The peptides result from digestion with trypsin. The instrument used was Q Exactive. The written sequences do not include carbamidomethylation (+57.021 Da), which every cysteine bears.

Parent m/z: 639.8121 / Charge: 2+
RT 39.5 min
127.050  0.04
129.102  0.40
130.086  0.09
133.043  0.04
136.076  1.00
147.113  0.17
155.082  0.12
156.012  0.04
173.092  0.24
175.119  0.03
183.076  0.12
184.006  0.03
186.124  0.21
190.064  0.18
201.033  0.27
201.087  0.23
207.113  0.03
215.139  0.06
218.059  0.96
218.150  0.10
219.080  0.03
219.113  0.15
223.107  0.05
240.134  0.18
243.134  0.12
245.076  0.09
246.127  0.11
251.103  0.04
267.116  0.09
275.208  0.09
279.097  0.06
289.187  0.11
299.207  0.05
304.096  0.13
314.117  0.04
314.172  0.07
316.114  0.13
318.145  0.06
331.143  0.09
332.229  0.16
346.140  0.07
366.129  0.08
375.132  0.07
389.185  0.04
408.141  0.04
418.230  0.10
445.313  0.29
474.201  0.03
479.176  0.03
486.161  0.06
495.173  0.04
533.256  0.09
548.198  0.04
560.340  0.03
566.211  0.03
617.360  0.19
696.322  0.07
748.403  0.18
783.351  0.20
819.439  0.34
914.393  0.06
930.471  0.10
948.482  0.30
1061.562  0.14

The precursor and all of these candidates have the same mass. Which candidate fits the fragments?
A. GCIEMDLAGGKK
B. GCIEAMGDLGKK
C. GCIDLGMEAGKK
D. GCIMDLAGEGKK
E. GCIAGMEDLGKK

Choice B, GCIEAMGDLGKK.

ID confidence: near certain
Ion assignments:
y1	147.113
y2	275.208
y3	332.229
y4	445.313
y5	560.340
y6	617.360
y7	748.403
y8	819.439
y9	948.482
y10	1061.562
b2	218.059
b3	331.143
y1-H2O	129.102
y1-NH3	130.086
y9-H2O	930.471
a2	190.064
int. LGK	299.207
int. MGD	304.096
int. IEA	314.172
int. AMGD	375.132
int. CIEA	474.201
immonium C(cam)	133.043